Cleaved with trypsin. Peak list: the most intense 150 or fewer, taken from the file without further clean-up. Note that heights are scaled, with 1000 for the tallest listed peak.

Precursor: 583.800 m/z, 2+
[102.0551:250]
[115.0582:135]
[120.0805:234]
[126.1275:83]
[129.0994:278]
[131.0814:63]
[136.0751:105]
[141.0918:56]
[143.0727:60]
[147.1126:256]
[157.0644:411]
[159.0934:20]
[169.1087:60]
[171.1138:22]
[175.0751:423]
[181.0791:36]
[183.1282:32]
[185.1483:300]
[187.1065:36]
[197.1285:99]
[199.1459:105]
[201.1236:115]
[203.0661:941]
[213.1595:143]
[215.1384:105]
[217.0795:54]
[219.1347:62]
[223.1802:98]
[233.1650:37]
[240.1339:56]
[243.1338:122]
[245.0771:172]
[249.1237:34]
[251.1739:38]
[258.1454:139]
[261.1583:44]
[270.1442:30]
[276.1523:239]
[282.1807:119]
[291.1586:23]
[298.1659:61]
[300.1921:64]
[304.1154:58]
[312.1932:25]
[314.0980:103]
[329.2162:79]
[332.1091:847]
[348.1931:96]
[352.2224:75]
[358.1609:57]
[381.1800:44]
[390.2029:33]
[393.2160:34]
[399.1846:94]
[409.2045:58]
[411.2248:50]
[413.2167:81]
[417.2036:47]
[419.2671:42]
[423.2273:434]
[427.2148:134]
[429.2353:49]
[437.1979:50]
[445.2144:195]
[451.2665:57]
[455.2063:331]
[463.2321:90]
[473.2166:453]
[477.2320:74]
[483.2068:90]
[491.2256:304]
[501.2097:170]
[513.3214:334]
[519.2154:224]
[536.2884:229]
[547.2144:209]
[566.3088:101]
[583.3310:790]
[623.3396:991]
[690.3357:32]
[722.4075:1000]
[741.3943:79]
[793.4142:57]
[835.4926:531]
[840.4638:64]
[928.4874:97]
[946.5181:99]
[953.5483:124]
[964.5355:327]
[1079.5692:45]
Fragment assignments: Imm-E 102.0551, Imm-F 120.0805, y1 147.1126, int VS 187.1065, int SL 201.1236, b2 203.0661, int LV 213.1595, int EL-CO 215.1384, int LF-CO 233.1650, int EL 243.1338, int DE 245.0771, y2-H2O 258.1454, int LF 261.1583, y2 276.1523, int LVS-H2O 282.1807, int LVS 300.1921, a3 304.1154, b3-H2O 314.0980, b3 332.1091, int SLF 348.1931, int DEL 358.1609, int LFE 390.2029, y3 423.2273, int ELVS 429.2353, int SLFE 477.2320, y5 623.3396, y6 722.4075, y7 835.4926, y8-H2O 946.5181, y8 964.5355, y9 1079.5692
Assignment: SDELVSLFEK (high)
PTMs: none
Monoisotopic mass: 1165.5867 Da
Bonds covered: 8 of 9
Observed mass: 1165.585 Da
Residues the ladder does not order: S6-L7